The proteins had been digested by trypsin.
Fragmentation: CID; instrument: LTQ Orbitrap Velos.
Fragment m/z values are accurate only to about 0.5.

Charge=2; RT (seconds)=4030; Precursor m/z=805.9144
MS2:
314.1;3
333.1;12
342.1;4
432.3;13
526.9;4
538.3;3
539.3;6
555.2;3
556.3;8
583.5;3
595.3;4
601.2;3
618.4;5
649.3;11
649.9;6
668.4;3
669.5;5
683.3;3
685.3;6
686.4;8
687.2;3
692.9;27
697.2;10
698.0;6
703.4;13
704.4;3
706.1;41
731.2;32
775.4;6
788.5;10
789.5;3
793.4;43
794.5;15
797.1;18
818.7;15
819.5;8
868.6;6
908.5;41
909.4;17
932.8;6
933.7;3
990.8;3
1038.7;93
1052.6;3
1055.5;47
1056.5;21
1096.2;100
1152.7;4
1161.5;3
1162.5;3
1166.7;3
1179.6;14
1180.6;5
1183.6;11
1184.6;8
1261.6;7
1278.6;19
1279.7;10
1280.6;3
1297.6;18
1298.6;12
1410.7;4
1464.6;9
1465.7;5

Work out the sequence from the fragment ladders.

Neutral mass 1609.814 Da (precursor m/z 805.9144, 2+).

y ladder (C-terminus first), start = water + proton (19.018):
y2 333.1: +314.1 = a gap that may be K/Q + W (this step gives no order)
y3 432.3: +99.2 = V
y4 595.3: +163.0 = Y
y6 793.4: +198.1 = a gap that may be P + T, or V + V (this step gives no order)
y7 908.5: +115.1 = D
y8 1055.5: +147.0 = F
y9 1183.6: +128.1 = K/Q
y10 1297.6: +114.0 = N
y11 1410.7: +113.1 = L/I
From the last y ion to the whole peptide (MH+): 200.1 = a gap that may be A + E, or L/I + S, or T + V (this step gives no order)

b series (read from the N-terminus; start 1.007, a proton):
b 314.1: +313.1 = unidentified residues
b 556.3: +242.2 = a gap that may be E + L/I, or K/Q + N (this step gives no order)
b 703.4: +147.1 = F
b 1179.6: +476.2 = unidentified residues
b 1278.6: +99.0 = V
b 1464.6: +186.0 = W
Last b ion to MH+ minus water: 128.2 = K/Q

Together the steps give [200.1]LN(K/Q)FD[198.1]YVW(K/Q), with each open stretch written as its mass. Mass does not tell L from I, so L stands for either.

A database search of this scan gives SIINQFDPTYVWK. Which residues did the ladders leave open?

200.1 Da is SI, whose residues add up to 200.116.
198.1 Da is PT, whose residues add up to 198.100.
Its calculated mass is 1609.814 Da, and the precursor gives 1609.814.

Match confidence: 0.99
Matched peaks: 333.1 = y2 | 432.3 = y3 | 595.3 = y4 | 793.4 = y6 | 908.5 = y7 | 1055.5 = y8 | 1183.6 = y9 | 1297.6 = y10 | 649.3 = y10++ | 1410.7 = y11 | 706.1 = y11++ | 314.1 = b3 | 556.3 = b5 | 703.4 = b6 | 1179.6 = b10 | 1278.6 = b11 | 1464.6 = b12 | 775.4 = y6-H2O | 538.3 = b5-H2O | 539.3 = b5-NH3 | 685.3 = b6-H2O | 686.4 = b6-NH3 | 1161.5 = b10-H2O | 1162.5 = b10-NH3 | 1261.6 = b11-NH3 | 797.1 = precursor-H2O++ | 687.2 = b6-NH3 13C | 704.4 = b6 13C | 794.5 = y6 13C | 909.4 = y7 13C | 1056.5 = y8 13C | 1180.6 = b10 13C | 1184.6 = y9 13C | 1279.7 = b11 13C | 1298.6 = y10 13C | 1465.7 = b12 13C